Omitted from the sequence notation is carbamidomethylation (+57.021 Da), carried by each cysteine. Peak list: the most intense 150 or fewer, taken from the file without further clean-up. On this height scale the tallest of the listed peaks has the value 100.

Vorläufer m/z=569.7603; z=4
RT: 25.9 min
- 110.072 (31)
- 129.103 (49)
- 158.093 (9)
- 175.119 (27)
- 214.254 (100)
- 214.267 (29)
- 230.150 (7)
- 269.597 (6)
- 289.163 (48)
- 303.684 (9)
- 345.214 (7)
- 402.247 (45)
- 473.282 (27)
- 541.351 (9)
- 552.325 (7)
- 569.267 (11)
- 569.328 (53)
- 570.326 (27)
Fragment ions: 175.119: y1 +R, 289.163: y3 +GG, 402.247: y4 +L, 473.282: y5 +A, 230.150: b2 +TK, 158.093: y1-NH3
Likeliest peptide: TKPQGDQDTGKEADDGCALGGR - 60%

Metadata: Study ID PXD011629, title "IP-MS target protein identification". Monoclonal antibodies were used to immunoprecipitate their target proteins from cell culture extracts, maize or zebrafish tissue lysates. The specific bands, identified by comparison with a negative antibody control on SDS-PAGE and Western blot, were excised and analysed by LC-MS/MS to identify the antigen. The sample: material: SDS-PAGE gel band of immunoprecipitate; treatment: immunoprecipitation with monoclonal antibody; extract: antibody pull-down, in-gel digest. The digestion used trypsin. Peptide fragmentation: HCD.